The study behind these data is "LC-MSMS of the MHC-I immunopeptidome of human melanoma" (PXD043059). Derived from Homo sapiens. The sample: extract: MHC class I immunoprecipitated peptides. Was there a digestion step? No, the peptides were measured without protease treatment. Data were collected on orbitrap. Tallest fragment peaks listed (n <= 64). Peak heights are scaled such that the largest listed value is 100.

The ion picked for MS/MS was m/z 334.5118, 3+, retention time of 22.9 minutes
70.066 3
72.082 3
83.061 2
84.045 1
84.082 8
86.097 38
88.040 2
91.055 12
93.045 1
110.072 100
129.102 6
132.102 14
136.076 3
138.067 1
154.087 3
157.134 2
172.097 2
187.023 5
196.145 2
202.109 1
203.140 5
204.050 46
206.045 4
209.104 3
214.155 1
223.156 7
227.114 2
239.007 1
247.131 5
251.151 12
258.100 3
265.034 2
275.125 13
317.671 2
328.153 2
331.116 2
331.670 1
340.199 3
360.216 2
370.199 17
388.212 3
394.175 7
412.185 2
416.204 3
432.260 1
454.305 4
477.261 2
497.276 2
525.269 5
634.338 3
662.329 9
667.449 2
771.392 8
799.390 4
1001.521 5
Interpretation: HLHHHHAL
How sure: 99%
Also possible: none close
Mods: none | Elemental formula: C45H64N18O9 | Theoretical neutral mass: 1000.5104 Da | Precursor mass error: +3.2 ppm | Explained intensity: 66% | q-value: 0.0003 | Taxon: Homo sapiens | Measured neutral mass: 1000.514 Da | Stretches of unproven order: H1-L2
Ions assigned:
132.102: y(1)
203.140: y(2)
340.199: y(3)
477.261: y(4)
251.151: b(2)
388.212: b(3)
525.269: b(4)
662.329: b(5)
331.670: b(5)++
799.390: b(6)
370.199: b(3)-H2O
223.156: a(2)
360.216: a(3)
497.276: a(4)
634.338: a(5)
771.392: a(6)
1001.521: p
209.104: internal-HA
247.131: internal-HH-CO
275.125: internal-HH
412.185: internal-HHH
86.097: imm L/I
110.072: imm H